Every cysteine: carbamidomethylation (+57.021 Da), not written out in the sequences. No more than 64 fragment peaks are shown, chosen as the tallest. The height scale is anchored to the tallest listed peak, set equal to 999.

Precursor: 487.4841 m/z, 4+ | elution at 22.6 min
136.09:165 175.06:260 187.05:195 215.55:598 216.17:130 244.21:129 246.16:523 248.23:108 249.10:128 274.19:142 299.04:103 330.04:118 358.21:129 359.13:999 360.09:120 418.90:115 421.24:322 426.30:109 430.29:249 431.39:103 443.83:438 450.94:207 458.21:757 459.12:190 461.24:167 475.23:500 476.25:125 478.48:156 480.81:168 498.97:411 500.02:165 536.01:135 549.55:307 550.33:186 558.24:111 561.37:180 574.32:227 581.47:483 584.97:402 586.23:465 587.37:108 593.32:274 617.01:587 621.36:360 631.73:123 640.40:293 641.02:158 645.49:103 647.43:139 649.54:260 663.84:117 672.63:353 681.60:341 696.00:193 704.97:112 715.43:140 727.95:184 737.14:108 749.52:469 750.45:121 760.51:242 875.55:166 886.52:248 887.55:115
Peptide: SRDVQEAM(ox)QHQAEFVR
Certainty: near certain
Other candidates: none
PTMs: oxidation on M8; Chemical formula: C80H127N27O28S; Theoretical neutral mass: 1945.9065 Da; Error: +0.4 ppm; Explained intensity: 47%; Backbone bonds with an ion: 13 of 15; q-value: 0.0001; Neutral mass: 1945.907 Da; Residues whose order the peaks leave open: S1-R2, M8-Q9
Peak labels:
- 175.06: y1
- 216.17: a2
- 244.21: b2
- 274.19: y2
- 358.21: b6++
- 359.13: b3
- 360.09: b3 M+1
- 421.24: y3
- 443.83: y7++
- 458.21: b4
- 459.12: b4 M+1
- 550.33: y4
- 558.24: a5
- 581.47: y9++
- 586.23: b5
- 587.37: b5 M+1
- 617.01: y10++
- 621.36: y5
- 663.84: b11++
- 681.60: y11++
- 715.43: b6
- 749.52: y6
- 750.45: y6 M+1
- 886.52: y7
- 887.55: y7 M+1

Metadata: Sample source (organism): Methylorubrum extorquens PA1. Sample details: strain: PA1; material: bacterial cells; setting: in planta (Arabidopsis thaliana phyllosphere). Proteins were subjected to digestion with trypsin. MS/MS on Orbitrap Fusion, fragmentation by HCD. Fragment tolerance: 0.5 m/z.